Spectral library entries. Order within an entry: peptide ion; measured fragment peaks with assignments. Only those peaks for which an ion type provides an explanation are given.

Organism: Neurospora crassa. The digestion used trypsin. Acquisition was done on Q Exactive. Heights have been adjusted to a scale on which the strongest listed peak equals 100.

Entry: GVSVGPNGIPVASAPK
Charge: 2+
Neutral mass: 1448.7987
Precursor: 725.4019
129.10 / 47% <a2>
141.10 / 9% <int(AP-CO)>
143.12 / 8% <int(GI-CO)>
147.11 / 10% <y1>
155.08 / 8% <int(GP)>
157.10 / 20% <b2>
159.11 / 18% <int(VS-CO)>
169.10 / 7% <int(AP)>
169.13 / 8% <int(PV-CO)>
171.11 / 6% <int(GI)>
187.11 / 9% <int(VS)>
197.13 / 9% <int(PV)>
212.10 / 9% <int(PN)>
226.12 / 46% <b3-H2O>
226.15 / 13% <y2-H2O>
244.13 / 29% <b3>
244.17 / 29% <y2>
268.17 / 14% <int(GIP)>
269.13 / 14% <int(GPN)>
297.19 / 10% <y3-H2O>
315.20 / 9% <y3>
325.19 / 9% <b4-H2O>
382.21 / 12% <b5-H2O>
402.24 / 9% <y4>
426.23 / 9% <int(PVASA)>
473.27 / 10% <y5>
669.39 / 100% <y7>
839.50 / 7% <y9>
1050.59 / 14% <y11>
1107.62 / 17% <y12>
ID confidence: 0.90